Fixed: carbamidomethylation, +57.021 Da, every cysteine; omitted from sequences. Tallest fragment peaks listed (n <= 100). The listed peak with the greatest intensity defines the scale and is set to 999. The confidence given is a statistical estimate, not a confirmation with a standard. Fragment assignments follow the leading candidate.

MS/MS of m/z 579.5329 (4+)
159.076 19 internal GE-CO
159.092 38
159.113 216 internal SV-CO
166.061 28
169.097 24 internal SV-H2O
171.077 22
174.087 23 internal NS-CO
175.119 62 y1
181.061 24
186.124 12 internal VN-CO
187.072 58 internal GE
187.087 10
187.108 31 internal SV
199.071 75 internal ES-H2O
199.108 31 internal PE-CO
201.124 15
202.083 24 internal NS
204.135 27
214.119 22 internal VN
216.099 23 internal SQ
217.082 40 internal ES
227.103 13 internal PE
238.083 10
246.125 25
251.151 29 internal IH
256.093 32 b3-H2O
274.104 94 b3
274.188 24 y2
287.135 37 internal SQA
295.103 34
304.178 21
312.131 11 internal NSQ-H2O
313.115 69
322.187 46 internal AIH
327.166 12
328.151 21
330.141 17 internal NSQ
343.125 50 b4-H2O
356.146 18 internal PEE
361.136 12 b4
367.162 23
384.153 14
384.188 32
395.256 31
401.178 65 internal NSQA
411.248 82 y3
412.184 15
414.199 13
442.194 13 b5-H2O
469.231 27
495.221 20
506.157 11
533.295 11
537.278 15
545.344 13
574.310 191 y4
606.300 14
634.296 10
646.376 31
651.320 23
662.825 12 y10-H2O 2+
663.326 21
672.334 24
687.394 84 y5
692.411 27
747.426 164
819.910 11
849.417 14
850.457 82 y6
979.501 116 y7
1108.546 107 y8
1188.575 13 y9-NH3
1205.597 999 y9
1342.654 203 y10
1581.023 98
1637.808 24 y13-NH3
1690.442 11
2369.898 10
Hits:
1. SGESVNSQAIHPEEYLYHVR [very high, 98%]
Mass error: +2.0 ppm | Explained intensity: 74% | Bonds covered: 12 of 19 | Organism: Schistosoma mansoni | Measured neutral mass: 2314.102 Da | Order not shown by the fragments: S1-E3, V5-I10

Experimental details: Taxonomy: Schistosoma mansoni. Experimental condition: material: esophageal fragment; time: adult, 45 days after mouse infection. Digested with trypsin.